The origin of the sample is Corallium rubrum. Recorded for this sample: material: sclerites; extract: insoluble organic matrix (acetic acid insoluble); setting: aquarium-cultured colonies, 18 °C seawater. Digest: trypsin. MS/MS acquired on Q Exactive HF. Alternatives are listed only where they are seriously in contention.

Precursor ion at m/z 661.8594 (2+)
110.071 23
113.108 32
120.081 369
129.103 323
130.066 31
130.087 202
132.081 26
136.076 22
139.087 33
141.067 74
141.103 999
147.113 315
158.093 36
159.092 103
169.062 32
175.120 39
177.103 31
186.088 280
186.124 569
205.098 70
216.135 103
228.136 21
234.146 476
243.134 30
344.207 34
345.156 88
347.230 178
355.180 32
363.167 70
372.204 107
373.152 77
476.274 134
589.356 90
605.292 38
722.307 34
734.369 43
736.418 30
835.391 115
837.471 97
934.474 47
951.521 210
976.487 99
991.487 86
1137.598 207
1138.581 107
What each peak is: imm. F (120.08) | y1-H2O (129.10) | y1-NH3 (130.09) | y1 (147.11) | imm. W (159.09) | b1 (186.12) | y2-H2O (216.14) | y2 (234.15) | int(IE) (243.13) | a2 (344.21) | int(NTF-H2O) (345.16) | y3 (347.23) | b2-NH3 (355.18) | int(NTF) (363.17) | b2 (372.20) | y4 (476.27) | y5 (589.36) | b5 (734.37) | y6 (736.42) | y7 (837.47) | y8 (951.52) | b7 (976.49) | y9 (1137.60)
Hits:
- (cam)-KWNTFIELSK	high
Modifications: carbamidomethylation on the N-terminus
Error: +0.9 ppm
Residues the ladder does not order: none